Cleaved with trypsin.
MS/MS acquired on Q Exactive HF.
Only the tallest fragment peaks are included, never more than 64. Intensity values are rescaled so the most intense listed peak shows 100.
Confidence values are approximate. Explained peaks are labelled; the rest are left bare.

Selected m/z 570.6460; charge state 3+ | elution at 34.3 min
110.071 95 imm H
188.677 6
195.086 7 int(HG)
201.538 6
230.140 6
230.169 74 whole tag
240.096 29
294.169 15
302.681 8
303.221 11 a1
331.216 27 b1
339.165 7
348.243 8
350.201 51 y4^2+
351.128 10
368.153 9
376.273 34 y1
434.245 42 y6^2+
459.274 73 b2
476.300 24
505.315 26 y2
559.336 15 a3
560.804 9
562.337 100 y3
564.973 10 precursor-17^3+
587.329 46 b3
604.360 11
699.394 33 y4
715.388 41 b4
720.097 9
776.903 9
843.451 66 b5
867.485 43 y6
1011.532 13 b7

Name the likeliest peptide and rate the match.
[TMT6plex]-TQQQQPAHGEK[TMT6plex]
How sure: confident
Lower-ranked matches: none close

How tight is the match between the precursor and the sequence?
The calculated m/z comes out at 570.6494, for an error of -5.9 ppm.

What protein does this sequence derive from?
Valine--tRNA ligase (Vars1, Q04462, Rattus norvegicus), residues 253 to 263; it is shared, with other genes numbering 1.